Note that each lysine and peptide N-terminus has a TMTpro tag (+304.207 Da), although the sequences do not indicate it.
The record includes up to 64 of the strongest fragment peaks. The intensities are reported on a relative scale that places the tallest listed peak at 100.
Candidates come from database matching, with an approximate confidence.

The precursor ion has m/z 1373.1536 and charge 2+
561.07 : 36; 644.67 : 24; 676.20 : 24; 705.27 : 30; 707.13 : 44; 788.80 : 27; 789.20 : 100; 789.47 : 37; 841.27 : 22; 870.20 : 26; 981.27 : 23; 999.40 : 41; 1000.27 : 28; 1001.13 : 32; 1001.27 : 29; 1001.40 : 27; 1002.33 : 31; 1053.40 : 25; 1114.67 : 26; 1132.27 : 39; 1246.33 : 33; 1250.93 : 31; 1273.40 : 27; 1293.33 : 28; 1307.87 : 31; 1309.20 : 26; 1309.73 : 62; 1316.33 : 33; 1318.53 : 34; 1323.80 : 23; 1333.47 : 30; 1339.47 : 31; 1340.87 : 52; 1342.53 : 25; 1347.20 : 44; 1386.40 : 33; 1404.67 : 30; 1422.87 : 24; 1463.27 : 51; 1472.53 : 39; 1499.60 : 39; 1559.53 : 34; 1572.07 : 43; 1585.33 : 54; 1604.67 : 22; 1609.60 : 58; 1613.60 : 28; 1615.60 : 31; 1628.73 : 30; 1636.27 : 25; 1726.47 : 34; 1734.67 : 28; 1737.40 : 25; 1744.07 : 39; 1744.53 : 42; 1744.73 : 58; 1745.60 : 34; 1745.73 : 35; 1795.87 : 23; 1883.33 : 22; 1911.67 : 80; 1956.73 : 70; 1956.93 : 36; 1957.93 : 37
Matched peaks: 789.20 = y6, 1911.67 = y15, 1956.73 = b14, 1744.73 = b12, 1472.53 = y12, 1132.27 = y9, 1499.60 = b10, 561.07 = y4, 1745.60 = b12 iso1, 1246.33 = y10, 1386.40 = b9, 1001.27 = y8, 1613.60 = b11, 1273.40 = b8, 1342.53 = y11-NH3, 676.20 = b3 or y5, 981.27 = b6
Proposed peptides: {"DQQSAFYEILNMPN(+0.98)LN(+0.98)EEQR": "moderate, 65%", "DQQSAFYEILNMPN(+0.98)LNEEQ(+0.98)R": "very weak, 30%"}
Protein: Immunoglobulin G-binding protein A (spa, P38507)

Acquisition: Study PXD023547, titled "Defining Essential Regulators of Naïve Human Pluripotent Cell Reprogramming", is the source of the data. Sample organism: Homo sapiens. Recorded for this sample: material: pluripotent stem cell chromatin; extract: anti-PCGF3+5 chromatin immunoprecipitation (RIME). Digested with trypsin. Fragmentation by CID; spectra measured on Orbitrap Fusion Lumos. Expect fragment mass errors of up to 0.5 m/z.